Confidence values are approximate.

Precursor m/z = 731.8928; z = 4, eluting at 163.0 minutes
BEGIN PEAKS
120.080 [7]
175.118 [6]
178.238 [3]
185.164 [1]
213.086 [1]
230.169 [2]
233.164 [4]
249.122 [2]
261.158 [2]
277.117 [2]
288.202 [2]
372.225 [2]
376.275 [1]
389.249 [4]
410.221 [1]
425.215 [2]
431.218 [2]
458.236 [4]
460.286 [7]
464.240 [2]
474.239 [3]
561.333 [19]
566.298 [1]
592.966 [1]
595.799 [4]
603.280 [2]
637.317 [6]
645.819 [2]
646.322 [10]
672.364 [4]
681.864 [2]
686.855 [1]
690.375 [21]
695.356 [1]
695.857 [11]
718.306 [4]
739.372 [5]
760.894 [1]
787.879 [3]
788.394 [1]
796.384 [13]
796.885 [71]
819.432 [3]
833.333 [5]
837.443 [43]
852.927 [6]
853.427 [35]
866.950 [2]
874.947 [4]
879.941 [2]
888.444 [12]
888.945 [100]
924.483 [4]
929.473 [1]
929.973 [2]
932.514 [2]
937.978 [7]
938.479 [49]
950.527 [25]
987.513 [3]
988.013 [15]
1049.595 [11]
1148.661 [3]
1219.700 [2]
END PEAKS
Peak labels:
120.08 → imm(F)
175.12 → y1
230.17 → cleaved tag
233.16 → internal-LF-CO
249.12 → internal-FE-CO
261.16 → internal-LF
277.12 → internal-FE
288.20 → y2
372.23 → y3-NH3
389.25 → y3
410.22 → y7-H2O++
460.29 → y4
474.24 → b2
561.33 → y5
595.80 → b6++
603.28 → b3
637.32 → b7-H2O++
646.32 → b7++
672.36 → y6-H2O
686.86 → b8-H2O++
690.38 → y6
695.86 → b8++
718.31 → b4
739.37 → b9++
787.88 → b10-H2O++
796.89 → b10++
819.43 → y7-H2O
833.33 → b5
837.44 → y7
853.43 → b11++
879.94 → b12-H2O++
888.95 → b12++
929.47 → b13-H2O++
929.97 → b13-NH3++
932.51 → y8-H2O
938.48 → b13++
950.53 → y8
988.01 → b14++
1049.60 → y9
1148.66 → y10
1219.70 → y11
Peptide: [TMT6plex]-EDEDDK[TMT6plex]TVSDLAVVLFETATLR
Confidence: confident
Could also be: nothing close
Formula: C122[13C]8H212N28[15N]2O45
Monoisotopic mass: 2923.5432 Da
Error: -0.4 ppm
Share of listed intensity explained: 86%
Precursor neutral mass: 2923.542 Da
Order not fixed by the main ion series: E1-D2

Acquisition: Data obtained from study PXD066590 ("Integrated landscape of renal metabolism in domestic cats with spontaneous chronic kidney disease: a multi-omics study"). Sample species: Felis catus. Conditions of this sample: material: kidney cortex. Digestion was done with trypsin. Instrument: Orbitrap Fusion Lumos.